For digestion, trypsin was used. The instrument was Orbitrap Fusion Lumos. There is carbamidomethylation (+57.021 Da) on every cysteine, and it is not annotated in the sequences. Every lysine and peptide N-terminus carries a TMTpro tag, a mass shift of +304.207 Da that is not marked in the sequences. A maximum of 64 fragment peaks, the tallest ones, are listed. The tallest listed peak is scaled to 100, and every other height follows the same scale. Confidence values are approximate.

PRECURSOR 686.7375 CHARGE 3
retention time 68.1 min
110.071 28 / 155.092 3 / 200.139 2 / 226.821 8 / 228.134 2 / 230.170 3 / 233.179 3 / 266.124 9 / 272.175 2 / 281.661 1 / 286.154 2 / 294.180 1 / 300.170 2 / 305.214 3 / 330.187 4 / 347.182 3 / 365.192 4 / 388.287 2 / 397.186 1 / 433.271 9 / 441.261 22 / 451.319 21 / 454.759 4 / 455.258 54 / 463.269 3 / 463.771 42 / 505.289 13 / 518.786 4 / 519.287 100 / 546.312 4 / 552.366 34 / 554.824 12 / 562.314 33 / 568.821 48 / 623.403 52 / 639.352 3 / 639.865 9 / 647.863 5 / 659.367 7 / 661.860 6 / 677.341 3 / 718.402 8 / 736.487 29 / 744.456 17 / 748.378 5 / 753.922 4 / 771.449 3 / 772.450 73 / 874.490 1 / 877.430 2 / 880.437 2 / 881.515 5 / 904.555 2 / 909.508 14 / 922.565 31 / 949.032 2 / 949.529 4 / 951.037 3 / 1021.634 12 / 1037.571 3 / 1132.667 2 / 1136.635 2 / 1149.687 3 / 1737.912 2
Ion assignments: {"110.07": "H immonium", "200.14": "int QV-28", "228.13": "int QV", "266.12": "int HQ", "272.18": "int WL-28", "286.15": "int VW", "300.17": "int WL", "305.21": "intact tag", "365.19": "int HQV", "433.27": "b1", "451.32": "y1", "455.26": "b5(2+)", "519.29": "b6(2+)", "552.37": "y2", "562.31": "b2", "568.82": "b7(2+)", "623.40": "y3", "659.37": "b3", "661.86": "b8(2+)", "718.40": "b9(2+)", "736.49": "y4", "744.46": "a4", "753.92": "b10(2+)", "772.45": "b4", "881.52": "a5", "904.56": "y5-18", "909.51": "b5", "922.57": "y5", "1021.63": "y6", "1037.57": "b6", "1132.67": "y7-17", "1136.64": "b7", "1149.69": "y7"}
Shortlist: {"QEPLHQVWLATK": 0.99}
Chemical formula: C83[13C]14H154N20[15N]4O24; Calculated monoisotopic mass: 2057.1919 Da; Mass error: -0.6 ppm; Matched intensity: 78%; Backbone bonds with an ion: 11 of 11; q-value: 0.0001; Residues the ladder does not order: none